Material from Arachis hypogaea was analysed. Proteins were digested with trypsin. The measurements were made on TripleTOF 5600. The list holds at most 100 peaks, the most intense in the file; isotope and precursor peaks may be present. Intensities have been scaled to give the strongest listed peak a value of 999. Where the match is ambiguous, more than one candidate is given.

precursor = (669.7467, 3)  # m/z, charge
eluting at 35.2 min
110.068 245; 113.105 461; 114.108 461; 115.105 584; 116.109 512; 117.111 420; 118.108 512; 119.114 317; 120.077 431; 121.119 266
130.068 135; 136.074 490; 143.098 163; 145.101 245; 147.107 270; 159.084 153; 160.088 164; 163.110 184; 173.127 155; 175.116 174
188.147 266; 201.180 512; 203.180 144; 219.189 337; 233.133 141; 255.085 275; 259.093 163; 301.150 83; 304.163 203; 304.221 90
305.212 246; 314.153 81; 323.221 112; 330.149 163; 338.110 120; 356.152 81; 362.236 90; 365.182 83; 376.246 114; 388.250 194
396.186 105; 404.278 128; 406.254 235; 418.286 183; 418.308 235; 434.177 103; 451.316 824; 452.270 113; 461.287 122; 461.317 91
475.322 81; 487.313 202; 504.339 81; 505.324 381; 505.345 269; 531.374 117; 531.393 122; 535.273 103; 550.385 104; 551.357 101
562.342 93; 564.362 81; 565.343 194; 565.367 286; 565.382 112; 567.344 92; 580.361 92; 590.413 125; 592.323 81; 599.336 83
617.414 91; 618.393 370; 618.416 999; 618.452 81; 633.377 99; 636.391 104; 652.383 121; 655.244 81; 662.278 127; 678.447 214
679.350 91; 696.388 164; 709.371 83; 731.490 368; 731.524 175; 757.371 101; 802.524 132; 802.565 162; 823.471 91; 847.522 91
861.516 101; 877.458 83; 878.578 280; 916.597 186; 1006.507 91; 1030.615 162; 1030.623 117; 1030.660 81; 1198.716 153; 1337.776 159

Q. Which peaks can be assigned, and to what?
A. 451.32 is y1 +K(itraq8), 565.37 is y2 +N, 678.45 is y3 +L, 878.58 is y5 +SL, 406.25 is b1 +(itraq8)-T, 505.32 is b2 +V, 618.42 is b3 +L, 731.49 is b4 +I, 802.52 is b5 +A, 916.60 is b6 +N, 1030.62 is b7 +N, 487.31 is b2-H2O, 1198.72 is b9-H2O, 590.41 is a3, 301.15 is int NVS, 305.21 is intact tag, 113.11 is reporter ion, 114.11 is reporter ion, 115.11 is reporter ion, 116.11 is reporter ion, 117.11 is reporter ion, 118.11 is reporter ion, 119.11 is reporter ion, 121.12 is reporter ion

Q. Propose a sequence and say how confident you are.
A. (itraq8)-TVLIANNVSLLNK(itraq8)
Confidence: secure, 99%

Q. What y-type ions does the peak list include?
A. y1, y2, y3 and y5.

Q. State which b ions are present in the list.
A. b1, b2, b3, b4, b5, b6 and b7.

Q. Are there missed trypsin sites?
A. Missed cleavages: none.